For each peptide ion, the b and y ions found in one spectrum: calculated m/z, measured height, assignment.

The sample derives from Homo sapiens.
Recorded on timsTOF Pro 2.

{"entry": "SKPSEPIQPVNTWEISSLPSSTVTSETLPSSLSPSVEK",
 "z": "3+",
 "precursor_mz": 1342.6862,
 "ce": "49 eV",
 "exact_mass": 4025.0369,
 "mz": [276.1554,323.6740,529.2617,559.3086,646.3406,846.4567,867.4570,897.4570,1017.0179,1030.5415,1133.0735,1143.6256,1160.5919,1391.6927,1460.7479,1498.7585,1590.8010,1660.8640],
 "h": [988,106,977,906,835,635,435,670,635,741,624,882,1000,647,612,482,788,577],
 "annotation": ["y2","y6^2","b5","y5","y6","y8","b8","b16^2","y20^2","y10","b21^2","y11","y23^2","b26^2","y14","b28^2","b30^2","y16"]}

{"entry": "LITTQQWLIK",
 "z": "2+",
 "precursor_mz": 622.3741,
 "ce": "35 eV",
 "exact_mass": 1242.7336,
 "mz": [227.1754,260.1969,328.2231,373.2809,557.3293,559.3602,685.3879,687.4188,815.4774,871.4672,916.5251,984.5513,1017.5728,1097.6354,1130.6569],
 "h": [257,421,247,289,230,181,311,484,558,257,1000,83,707,174,86],
 "annotation": ["b2","y2","b3","y3","b5","y4","b6","y5","y6","b7","y7","b8","y8","b9","y9"]}

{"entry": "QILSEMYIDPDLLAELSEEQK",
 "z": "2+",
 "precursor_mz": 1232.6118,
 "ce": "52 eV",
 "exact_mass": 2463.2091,
 "mz": [355.2340,571.3086,620.2886,702.3491,733.3727,862.4153,865.4124,933.4524,978.4965,1093.5234,1274.6475,1371.7002,1418.6873,1486.7272],
 "h": [432,136,438,1000,395,395,432,327,309,346,265,253,376,395],
 "annotation": ["b3","b5","y5","b6","y6","y7","b7","y8","b8","b9","y11","y12","b12","y13"]}

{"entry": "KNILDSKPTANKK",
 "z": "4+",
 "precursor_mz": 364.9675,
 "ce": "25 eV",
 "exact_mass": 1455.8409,
 "mz": [230.6475,275.2078,329.6978,356.2292,389.2507,437.2613,460.2878,469.3133,494.7747,551.3168,561.3355,584.3402,655.8750,658.3882,671.3723,799.4672,873.5153],
 "h": [69,577,984,454,569,631,323,708,823,792,600,608,69,1000,461,539,69],
 "annotation": ["y4^2","y2","y6^2","b3","y3","y8^2","y4","b4","y9^2","y10^2","y5","b5","b12^2","y6","b6","b7","y8"]}

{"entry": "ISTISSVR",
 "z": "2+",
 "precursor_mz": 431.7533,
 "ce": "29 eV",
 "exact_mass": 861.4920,
 "mz": [274.1874,361.2194,448.2514,561.3355,662.3832,749.4152],
 "h": [212,314,355,262,509,1000],
 "annotation": ["y2","y3","y4","y5","y6","y7"]}